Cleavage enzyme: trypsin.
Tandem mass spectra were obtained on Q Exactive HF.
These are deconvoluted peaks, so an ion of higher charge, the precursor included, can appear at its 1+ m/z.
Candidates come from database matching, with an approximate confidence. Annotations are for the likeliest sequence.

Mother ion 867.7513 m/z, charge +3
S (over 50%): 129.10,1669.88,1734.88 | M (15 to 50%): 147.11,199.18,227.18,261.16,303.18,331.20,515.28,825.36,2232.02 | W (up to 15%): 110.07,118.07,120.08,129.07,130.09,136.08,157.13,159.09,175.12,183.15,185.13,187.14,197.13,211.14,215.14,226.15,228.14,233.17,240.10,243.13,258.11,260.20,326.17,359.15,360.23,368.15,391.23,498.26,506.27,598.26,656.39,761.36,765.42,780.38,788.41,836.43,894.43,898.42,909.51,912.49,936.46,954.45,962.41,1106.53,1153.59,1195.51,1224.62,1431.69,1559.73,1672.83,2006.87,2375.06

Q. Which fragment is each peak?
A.
- y1-H2O, 129.10
- a2, 199.18
- b2, 227.18
- y1, 147.11
- y8, 954.45
- y11, 1224.62
- y1-NH3, 130.09
- Y immonium, 136.08
- y15, 1672.83
- DAA internal, 258.11
- y16++, 894.43
- y10, 1153.59
- y2, 260.20
- y14, 1559.73
- y14++, 780.38
- y21, 2375.06
- y3, 391.23
- y8-H2O, 936.46
- y4, 506.27

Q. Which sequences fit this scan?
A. LLEQDNTDLGYDAAKGEYVDMIK 99%

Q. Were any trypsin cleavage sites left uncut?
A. Missed cleavage count: 1; located after K15.